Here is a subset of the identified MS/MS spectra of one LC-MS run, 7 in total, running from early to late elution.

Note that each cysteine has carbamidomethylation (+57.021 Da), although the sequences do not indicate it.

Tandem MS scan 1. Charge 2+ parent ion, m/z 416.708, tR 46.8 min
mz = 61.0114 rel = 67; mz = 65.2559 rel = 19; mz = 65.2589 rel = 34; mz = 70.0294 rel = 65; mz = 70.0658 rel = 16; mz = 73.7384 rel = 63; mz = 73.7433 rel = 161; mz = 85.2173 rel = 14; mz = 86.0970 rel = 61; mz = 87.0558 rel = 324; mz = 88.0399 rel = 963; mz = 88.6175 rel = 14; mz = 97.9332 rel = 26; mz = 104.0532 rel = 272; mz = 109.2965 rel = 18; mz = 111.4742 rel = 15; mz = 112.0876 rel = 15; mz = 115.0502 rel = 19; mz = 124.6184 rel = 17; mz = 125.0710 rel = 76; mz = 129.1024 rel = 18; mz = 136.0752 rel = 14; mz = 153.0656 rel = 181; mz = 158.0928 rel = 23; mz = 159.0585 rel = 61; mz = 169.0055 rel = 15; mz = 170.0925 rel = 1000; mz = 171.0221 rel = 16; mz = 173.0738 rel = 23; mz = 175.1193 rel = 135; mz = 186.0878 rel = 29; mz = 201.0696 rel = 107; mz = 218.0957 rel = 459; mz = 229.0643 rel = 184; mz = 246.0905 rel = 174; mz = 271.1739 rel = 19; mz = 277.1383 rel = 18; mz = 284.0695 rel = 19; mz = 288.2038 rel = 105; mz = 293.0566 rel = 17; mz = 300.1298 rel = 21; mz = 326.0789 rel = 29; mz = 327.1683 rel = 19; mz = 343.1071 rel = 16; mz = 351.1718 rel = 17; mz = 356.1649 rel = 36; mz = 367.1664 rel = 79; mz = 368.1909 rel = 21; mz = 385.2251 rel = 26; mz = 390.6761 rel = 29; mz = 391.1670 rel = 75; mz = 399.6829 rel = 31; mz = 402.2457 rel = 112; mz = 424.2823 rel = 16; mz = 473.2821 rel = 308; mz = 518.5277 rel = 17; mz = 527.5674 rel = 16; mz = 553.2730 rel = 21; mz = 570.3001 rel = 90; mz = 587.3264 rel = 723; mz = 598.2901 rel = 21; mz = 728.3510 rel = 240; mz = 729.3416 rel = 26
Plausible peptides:
#1 NMNANLR (confidence 0.99)
Mods: none
Chemical formula: C32H57N13O11S
What each peak is: y5 (587.3264) | a2 (218.0957) | a1 (87.0558) | y4 (473.2821) | imm. M (104.0532) | b2-NH3 (229.0643) | b2 (246.0905) | y1 (175.1193) | y3 (402.2457) | y2 (288.2038) | y5-NH3 (570.3001) | imm. L/I (86.0970) | int. NA (186.0878) | y1-NH3 (158.0928) | int. NAN (300.1298) | y2-NH3 (271.1739) | y6-NH3^2 (351.1718) | b3-NH3 (343.1071) | imm. R-NH3 (112.0876)

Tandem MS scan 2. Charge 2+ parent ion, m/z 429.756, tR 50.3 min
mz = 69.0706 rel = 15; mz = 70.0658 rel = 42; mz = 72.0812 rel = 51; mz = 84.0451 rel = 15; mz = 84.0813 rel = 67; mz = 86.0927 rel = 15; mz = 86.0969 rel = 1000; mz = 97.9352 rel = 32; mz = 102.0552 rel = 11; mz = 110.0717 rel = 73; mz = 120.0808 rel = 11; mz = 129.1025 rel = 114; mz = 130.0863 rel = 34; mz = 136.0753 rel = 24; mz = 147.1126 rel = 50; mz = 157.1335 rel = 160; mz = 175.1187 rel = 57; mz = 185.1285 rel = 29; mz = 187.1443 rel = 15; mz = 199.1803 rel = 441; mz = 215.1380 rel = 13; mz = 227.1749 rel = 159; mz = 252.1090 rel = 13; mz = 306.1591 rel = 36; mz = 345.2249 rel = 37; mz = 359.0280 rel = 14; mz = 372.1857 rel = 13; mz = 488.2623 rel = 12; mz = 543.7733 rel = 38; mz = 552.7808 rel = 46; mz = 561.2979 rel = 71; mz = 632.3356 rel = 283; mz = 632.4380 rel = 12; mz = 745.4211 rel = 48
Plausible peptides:
#1 ILASEAVR (confidence 0.98)
Mods: none
Chemical formula: C37H67N11O12
What each peak is: imm. L/I (86.0969) | a2 (199.1803) | y6 (632.3356) | int. LA-CO (157.1335) | b2 (227.1749) | y5 (561.2979) | y1 (175.1187) | imm. V (72.0812) | y7 (745.4211) | y3 (345.2249) | int. LA (185.1285) | imm. E-H2O (84.0451) | imm. E (102.0552)

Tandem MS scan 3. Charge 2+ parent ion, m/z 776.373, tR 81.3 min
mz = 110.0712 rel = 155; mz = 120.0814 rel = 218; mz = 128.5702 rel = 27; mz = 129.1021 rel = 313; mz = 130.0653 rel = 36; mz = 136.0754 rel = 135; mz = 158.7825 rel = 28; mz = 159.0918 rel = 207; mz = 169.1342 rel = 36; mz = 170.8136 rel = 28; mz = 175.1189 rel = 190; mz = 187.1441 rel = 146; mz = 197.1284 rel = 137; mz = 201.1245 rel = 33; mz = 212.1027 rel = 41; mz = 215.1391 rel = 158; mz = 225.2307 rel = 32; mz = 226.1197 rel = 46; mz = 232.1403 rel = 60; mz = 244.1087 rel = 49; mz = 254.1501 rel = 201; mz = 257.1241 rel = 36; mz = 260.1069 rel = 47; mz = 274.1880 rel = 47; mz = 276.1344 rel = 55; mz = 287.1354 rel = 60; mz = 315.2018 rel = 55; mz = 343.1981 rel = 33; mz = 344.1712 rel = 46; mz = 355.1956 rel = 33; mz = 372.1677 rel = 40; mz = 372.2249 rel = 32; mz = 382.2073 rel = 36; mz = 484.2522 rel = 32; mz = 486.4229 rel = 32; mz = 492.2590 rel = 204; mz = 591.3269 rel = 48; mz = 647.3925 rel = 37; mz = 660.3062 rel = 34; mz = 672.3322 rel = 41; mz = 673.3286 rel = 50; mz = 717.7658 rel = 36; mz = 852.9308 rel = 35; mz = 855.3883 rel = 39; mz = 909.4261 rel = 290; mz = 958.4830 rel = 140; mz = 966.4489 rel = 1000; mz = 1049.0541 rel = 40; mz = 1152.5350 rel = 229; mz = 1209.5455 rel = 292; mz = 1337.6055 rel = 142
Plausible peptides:
#1 LTGAGWGGCTVSMVR (confidence 0.99)
Mods: only the fixed ones
Chemical formula: C65H106N20O20S2
What each peak is: y9 (966.4489) | y11 (1209.5455) | y8 (909.4261) | y10 (1152.5350) | imm. W (159.0918) | y4 (492.2590) | b3-H2O (254.1501) | y1 (175.1189) | b2 (215.1391) | a2 (187.1441) | y13 (1337.6055) | b2-H2O (197.1284) | int. TGAG (287.1354) | a4 (315.2018) | int. GW (244.1087) | y5 (591.3269) | y2 (274.1880) | int. GAGW (372.1677) | b5-H2O (382.2073) | y13-H2O^2 (660.3062) | int. TV (201.1245) | b4 (343.1981)

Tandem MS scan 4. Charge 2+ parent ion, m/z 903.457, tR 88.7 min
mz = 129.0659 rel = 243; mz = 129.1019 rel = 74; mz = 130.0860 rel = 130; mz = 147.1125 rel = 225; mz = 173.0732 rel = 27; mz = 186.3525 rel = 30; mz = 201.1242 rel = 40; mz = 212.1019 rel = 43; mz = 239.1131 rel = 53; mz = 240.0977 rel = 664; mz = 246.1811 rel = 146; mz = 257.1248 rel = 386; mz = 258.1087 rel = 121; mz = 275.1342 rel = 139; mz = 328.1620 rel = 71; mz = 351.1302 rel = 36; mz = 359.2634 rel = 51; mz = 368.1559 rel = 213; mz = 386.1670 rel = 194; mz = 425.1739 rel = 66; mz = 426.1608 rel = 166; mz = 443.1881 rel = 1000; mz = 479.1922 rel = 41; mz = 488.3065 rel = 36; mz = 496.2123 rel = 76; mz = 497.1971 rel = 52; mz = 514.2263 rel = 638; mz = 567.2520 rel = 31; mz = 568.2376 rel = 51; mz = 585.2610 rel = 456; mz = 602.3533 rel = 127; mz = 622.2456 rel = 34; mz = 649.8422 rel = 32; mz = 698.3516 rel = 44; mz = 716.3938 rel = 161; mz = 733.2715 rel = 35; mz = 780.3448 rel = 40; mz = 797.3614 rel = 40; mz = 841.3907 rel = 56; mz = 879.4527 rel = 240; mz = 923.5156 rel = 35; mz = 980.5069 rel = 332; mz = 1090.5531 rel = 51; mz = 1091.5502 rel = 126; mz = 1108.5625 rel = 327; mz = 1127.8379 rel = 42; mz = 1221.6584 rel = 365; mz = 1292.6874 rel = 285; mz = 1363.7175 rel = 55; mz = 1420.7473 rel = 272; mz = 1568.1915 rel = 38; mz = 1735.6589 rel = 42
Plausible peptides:
#1 (+42.01)-SQQGAALQTYNNELVK (confidence 0.99)
Mods: acetylation on the N-terminus
Chemical formula: C77H124N22O28
What each peak is: b4 (443.1881) | b2-H2O (240.0977) | b5 (514.2263) | b6 (585.2610) | int. QQ (257.1248) | y10 (1221.6584) | y8 (980.5069) | y9 (1108.5625) | y11 (1292.6874) | y13 (1420.7473) | int. GA (129.0659) | y7 (879.4527) | y1 (147.1125) | b3-H2O (368.1559) | b3 (386.1670) | b4-NH3 (426.1608) | y6 (716.3938) | y2 (246.1811) | y1-NH3 (130.0860) | y5 (602.3533) | y9-NH3 (1091.5502) | b2 (258.1087) | b5-H2O (496.2123) | y1-H2O (129.1019) | int. QGAA (328.1620) | b4-H2O (425.1739) | y12 (1363.7175) | b5-NH3 (497.1971) | b6-NH3 (568.2376) | y3 (359.2634) | y9-H2O (1090.5531) | b7 (698.3516) | y4 (488.3065) | b6-H2O (567.2520)

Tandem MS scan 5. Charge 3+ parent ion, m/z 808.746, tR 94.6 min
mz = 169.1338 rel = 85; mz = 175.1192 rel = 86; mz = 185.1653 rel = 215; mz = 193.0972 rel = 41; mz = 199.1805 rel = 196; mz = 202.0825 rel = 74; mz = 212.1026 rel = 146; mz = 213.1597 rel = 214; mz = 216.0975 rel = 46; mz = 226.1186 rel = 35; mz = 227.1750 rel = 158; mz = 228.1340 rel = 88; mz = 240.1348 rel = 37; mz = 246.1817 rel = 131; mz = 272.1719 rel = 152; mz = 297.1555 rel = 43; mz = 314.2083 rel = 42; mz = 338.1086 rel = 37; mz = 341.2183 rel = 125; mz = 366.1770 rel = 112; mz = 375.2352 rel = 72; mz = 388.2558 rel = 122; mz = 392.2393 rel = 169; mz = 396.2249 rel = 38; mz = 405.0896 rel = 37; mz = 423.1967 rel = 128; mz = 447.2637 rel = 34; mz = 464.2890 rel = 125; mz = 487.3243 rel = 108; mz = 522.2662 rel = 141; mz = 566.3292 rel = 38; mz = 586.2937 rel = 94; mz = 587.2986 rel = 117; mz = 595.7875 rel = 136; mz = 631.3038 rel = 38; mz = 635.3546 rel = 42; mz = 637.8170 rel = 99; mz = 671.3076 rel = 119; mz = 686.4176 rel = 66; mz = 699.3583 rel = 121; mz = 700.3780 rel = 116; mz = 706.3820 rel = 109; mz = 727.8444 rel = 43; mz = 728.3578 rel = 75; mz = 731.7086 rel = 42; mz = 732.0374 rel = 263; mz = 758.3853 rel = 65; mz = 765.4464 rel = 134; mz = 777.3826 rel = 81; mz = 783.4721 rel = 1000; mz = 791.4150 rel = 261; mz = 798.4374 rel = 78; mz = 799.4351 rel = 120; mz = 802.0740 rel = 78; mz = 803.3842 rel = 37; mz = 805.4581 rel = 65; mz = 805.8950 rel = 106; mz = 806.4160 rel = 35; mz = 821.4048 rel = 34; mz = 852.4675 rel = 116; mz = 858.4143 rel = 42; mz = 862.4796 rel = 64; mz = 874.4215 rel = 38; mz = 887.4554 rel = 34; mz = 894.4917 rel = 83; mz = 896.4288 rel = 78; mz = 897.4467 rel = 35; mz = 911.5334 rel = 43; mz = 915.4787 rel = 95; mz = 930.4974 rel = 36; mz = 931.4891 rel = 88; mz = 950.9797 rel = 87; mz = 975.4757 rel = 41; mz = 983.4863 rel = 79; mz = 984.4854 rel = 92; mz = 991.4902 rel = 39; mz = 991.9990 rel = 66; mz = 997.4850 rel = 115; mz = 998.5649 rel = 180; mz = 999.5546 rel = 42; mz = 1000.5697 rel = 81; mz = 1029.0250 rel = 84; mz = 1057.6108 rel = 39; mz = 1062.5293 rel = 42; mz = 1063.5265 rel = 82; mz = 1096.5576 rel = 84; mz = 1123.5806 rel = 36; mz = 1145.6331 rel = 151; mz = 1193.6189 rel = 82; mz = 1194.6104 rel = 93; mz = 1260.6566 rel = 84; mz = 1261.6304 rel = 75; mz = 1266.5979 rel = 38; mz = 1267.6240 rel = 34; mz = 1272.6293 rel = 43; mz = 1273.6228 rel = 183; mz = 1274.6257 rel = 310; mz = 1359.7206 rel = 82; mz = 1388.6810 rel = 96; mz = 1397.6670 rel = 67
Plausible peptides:
#1 LVTADGTYATQSAFSQPGAAVGLAK (confidence 0.90)
Mods: none
Chemical formula: C107H170N28O36
What each peak is: y9 (783.4721) | a2 (185.1653) | b2 (213.1597) | y11 (998.5649) | y9^2 (392.2393) | y12 (1145.6331) | int. AVGL (341.2183) | y4 (388.2558) | y5 (487.3243) | int. AVG (228.1340) | y8 (686.4176) | int. PGAA (297.1555) | y10 (911.5334) | b3 (314.2083) | b10-H2O (975.4757) | int. PGAAV (396.2249) | int. PGA (226.1186) | b8 (821.4048)

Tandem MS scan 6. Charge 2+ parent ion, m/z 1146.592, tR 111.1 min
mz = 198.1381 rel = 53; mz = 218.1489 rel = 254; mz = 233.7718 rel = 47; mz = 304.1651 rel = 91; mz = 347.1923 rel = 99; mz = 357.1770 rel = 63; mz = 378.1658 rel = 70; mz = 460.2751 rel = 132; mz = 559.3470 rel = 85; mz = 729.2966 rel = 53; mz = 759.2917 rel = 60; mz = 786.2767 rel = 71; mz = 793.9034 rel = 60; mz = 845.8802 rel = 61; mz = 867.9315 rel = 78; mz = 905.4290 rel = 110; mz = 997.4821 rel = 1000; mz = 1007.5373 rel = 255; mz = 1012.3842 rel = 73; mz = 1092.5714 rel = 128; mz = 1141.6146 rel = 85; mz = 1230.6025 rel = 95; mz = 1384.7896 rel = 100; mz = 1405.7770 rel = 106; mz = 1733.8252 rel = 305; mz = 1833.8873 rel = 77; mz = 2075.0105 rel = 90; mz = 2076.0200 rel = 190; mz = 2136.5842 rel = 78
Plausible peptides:
#1 YDVIEERPEVFQIDVLEAK (confidence 0.90)
Mods: none
Chemical formula: C104H162N24O34
What each peak is: b14 (1733.8252) | y17^2 (1007.5373) | y2 (218.1489) | b17 13C (2076.0200) | y4 (460.2751) | b7 (905.4290) | y3 (347.1923) | b10 (1230.6025) | b17 (2075.0105) | y5 (559.3470) | b3 (378.1658) | int. QID (357.1770)

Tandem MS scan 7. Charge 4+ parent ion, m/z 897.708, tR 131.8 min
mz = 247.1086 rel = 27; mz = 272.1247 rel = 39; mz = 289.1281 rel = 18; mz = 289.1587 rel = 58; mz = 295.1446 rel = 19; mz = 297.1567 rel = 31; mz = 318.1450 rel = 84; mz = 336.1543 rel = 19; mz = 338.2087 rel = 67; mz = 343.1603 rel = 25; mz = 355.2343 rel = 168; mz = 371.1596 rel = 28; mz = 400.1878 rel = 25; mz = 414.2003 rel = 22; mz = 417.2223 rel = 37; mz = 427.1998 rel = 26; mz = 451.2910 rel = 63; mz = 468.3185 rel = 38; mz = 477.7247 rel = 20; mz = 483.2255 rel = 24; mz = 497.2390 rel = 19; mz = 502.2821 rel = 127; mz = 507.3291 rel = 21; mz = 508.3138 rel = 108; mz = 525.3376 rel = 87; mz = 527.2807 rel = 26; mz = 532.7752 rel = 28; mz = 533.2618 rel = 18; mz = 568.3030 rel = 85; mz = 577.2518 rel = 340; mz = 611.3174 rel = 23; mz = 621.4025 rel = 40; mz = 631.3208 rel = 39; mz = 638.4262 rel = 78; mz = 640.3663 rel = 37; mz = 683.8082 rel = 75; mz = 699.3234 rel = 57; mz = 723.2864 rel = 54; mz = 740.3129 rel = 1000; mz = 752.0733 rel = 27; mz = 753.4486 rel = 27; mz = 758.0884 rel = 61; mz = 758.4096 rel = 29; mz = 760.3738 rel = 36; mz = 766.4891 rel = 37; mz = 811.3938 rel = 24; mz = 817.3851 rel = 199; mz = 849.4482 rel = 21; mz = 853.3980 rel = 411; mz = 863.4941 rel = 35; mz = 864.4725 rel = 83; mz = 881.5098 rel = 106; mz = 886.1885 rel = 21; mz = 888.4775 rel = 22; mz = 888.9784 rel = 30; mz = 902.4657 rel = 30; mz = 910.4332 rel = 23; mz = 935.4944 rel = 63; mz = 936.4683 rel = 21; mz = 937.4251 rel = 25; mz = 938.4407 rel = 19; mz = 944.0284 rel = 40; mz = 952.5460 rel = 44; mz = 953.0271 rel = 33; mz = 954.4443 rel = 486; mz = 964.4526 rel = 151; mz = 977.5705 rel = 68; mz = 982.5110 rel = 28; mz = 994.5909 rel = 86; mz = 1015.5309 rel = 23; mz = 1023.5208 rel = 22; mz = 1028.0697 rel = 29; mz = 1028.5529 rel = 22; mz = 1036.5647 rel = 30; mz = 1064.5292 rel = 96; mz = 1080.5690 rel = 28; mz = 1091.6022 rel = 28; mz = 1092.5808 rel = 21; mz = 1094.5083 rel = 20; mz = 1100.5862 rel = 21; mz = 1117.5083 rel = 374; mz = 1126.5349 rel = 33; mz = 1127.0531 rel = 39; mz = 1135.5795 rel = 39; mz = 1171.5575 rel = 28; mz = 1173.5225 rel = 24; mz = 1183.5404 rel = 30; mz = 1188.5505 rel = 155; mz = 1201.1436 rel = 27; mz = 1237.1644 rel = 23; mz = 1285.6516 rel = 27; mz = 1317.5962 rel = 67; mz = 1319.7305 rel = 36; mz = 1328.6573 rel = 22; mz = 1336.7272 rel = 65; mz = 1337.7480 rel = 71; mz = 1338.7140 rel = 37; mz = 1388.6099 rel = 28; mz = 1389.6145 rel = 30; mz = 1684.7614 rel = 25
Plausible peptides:
#1 QILLGIQDLLNDPNIKDPAQAEAYTIYCQNR (confidence 0.99)
Mods: only the fixed ones
Chemical formula: C157H251N43O51S
What each peak is: y5 (740.3129) | y7 (954.4443) | y6 (853.3980) | y8 (1117.5083) | y4 (577.2518) | b3 (355.2343) | y9 (1188.5505) | y16^2 (964.4526) | b5-NH3 (508.3138) | b8 (881.5098) | b5 (525.3376) | b9 (994.5909) | int. AYT-H2O (318.1450) | b8-NH3 (864.4725) | b6 (638.4262) | b9-NH3 (977.5705) | b3-NH3 (338.2087) | y10 (1317.5962) | b12 (1336.7272) | b4-NH3 (451.2910) | y2 (289.1587) | y5-NH3 (723.2864) | b17^2 (952.5460) | b6-NH3 (621.4025) | b17-NH3^2 (944.0284) | int. AEA (272.1247) | b4 (468.3185) | b7 (766.4891) | y3 (417.2223) | b12-NH3 (1319.7305) | b8-H2O (863.4941) | y19^2 (1126.5349) | int. PAQ (297.1567) | y11 13C (1389.6145) | b19^2 (1036.5647) | b19-NH3^2 (1028.0697) | b20-H2O^2 (1091.6022) | y11 (1388.6099) | y6^2 (427.1998) | int. LND (343.1603) | y7-NH3 (937.4251) | y14 (1684.7614) | y3-NH3 (400.1878) | int. GIQD (414.2003) | b20^2 (1100.5862) | b5-H2O (507.3291) | y7^2 (477.7247) | int. AYT (336.1543) | y4^2 (289.1281)

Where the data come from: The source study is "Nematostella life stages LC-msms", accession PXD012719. Taxonomy: Nematostella vectensis. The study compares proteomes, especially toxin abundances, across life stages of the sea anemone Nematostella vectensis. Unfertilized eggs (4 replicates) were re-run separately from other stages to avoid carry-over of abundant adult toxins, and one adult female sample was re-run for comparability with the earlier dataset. Proteins were cut into peptides with trypsin. For these measurements the instrument was Q Exactive and fragmentation was done by HCD.